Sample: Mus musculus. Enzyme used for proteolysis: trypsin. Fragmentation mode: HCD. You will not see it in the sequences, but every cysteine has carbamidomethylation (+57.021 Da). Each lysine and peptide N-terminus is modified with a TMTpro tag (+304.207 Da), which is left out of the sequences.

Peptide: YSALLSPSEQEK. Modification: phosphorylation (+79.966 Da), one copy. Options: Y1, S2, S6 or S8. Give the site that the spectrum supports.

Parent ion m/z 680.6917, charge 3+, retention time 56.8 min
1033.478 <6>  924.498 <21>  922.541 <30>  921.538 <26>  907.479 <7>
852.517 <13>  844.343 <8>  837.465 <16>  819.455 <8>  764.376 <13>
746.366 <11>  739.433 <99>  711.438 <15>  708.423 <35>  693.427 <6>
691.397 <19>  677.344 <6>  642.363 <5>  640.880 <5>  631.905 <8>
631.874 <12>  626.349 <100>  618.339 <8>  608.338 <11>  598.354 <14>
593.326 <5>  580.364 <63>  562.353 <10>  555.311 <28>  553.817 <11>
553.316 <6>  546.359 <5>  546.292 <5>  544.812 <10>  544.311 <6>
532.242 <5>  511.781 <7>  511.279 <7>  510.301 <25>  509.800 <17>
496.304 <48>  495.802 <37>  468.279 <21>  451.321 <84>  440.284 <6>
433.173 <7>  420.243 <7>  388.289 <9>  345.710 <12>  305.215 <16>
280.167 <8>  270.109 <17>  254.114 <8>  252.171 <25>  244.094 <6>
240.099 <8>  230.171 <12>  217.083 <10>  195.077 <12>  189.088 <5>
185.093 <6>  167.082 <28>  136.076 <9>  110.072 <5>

With the modification on S6 there is a fit to y(6)^2 at 511.279 and y(5) at 924.498; with it on S8 there is not. The ion evidence from b(2) at 555.311, b(3) at 626.349 and b(4) at 739.433 matches a modified S6 and not a modification on S2. The modification must be on S6, not on Y1, to fit b(2) at 555.311, b(3) at 626.349 and b(4) at 739.433. Answer: S6 (YSALLS[+79.9663]PSEQEK).

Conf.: firm
Ions assigned:
136.076  immonium Y
167.082  internal PS-18
185.093  internal PS
189.088  internal SE-28
217.083  internal SE
305.215  cleaved tag
345.710  y(3)-18^2
440.284  a(1)
451.321  y(1)
468.279  b(1)
511.279  y(6)^2
511.781  y(6)^2+i
555.311  b(2)
562.353  y(2)-18
580.364  y(2)
598.354  a(3)
608.338  b(3)-18
626.349  b(3)
691.397  y(3)-17
708.423  y(3)
711.438  a(4)
739.433  b(4)
819.455  y(4)-18
837.465  y(4)
852.517  b(5)
907.479  y(5)-17
921.538  b(6)-98
922.541  b(6)-98+i
924.498  y(5)